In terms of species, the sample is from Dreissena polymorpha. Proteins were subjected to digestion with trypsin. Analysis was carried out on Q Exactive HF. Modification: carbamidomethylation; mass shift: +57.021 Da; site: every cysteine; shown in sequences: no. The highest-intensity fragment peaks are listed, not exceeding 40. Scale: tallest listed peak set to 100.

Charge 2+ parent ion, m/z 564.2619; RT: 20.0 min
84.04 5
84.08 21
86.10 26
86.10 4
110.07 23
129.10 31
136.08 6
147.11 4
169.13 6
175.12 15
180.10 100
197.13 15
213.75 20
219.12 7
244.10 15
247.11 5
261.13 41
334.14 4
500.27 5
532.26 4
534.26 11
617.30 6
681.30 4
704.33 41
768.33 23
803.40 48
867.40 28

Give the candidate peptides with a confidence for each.
LM(ox)VSM(ox)STGNR - 0.99

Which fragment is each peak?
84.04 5 ?
84.08 21 ?
86.10 26 imm. L/I
86.10 4 ?
110.07 23 ?
129.10 31 ?
136.08 6 ?
147.11 4 ?
169.13 6 ?
175.12 15 y1
180.10 100 ?
197.13 15 b2-CH4SO
213.75 20 ?
219.12 7 ?
244.10 15 ?
247.11 5 ?
261.13 41 b2
334.14 4 M(ox)VS internal
500.27 5 ?
532.26 4 precursor-CH4SO++
534.26 11 y5
617.30 6 y6-CH4SO
681.30 4 b6
704.33 41 y7-CH4SO
768.33 23 y7
803.40 48 y8-CH4SO
867.40 28 y8

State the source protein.
Annexin (DPMN_025094, A0A9D4LQG7), residues 395 to 404.

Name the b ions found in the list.
b2 and b6.

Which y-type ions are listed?
y1, y5, y7 and y8.

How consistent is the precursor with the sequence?
Calculation gives m/z 564.2628, hence an error of -1.6 ppm.